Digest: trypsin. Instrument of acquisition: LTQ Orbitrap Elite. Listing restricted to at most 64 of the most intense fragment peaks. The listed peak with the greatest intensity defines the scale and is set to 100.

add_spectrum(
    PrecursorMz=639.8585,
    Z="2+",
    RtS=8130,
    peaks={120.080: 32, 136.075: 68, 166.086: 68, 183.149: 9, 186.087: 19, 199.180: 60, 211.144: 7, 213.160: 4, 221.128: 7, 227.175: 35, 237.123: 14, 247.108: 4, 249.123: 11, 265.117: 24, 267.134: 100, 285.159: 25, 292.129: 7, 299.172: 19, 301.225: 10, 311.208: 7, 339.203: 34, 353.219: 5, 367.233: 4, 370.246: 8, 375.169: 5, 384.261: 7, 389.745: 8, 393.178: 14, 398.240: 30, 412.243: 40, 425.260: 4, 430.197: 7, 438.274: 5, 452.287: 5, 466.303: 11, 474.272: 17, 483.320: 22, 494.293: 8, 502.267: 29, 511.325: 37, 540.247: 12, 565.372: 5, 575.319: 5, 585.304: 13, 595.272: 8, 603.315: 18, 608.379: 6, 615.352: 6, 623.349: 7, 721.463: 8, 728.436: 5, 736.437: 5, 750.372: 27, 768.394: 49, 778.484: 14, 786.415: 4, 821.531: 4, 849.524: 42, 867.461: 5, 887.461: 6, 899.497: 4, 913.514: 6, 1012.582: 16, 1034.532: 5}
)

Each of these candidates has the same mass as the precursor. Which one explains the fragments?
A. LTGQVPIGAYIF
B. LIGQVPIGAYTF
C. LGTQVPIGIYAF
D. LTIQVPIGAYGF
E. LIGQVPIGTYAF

The answer is B. For the b and y ions, the match counts are 1 for A, 12 for B, 2 for C, 1 for D and 9 for E.

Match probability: 99%
Peak labels: 166.086 -> y1, 267.134 -> y2, 430.197 -> y3, 768.394 -> y7, 867.461 -> y8, 227.175 -> b2, 511.325 -> b5, 608.379 -> b6, 721.463 -> b7, 778.484 -> b8, 849.524 -> b9, 1012.582 -> b10, 249.123 -> y2-H2O, 540.247 -> y5-H2O, 1034.532 -> y10-H2O, 494.293 -> b5-NH3, 199.180 -> a2, 821.531 -> a9, 183.149 -> internal PI-CO, 186.087 -> internal GQ, 211.144 -> internal PI, 237.123 -> internal YT-CO, 247.108 -> internal YT-H2O, 265.117 -> internal YT, 292.129 -> internal GAY, 299.172 -> internal IGQ, 339.203 -> internal PIGA, 367.233 -> internal VPIG, 393.178 -> internal GAYT, 398.240 -> internal IGQV, 438.274 -> internal QVPI, 502.267 -> internal PIGAY, 603.315 -> internal PIGAYT, 120.080 -> Imm-F, 136.075 -> Imm-Y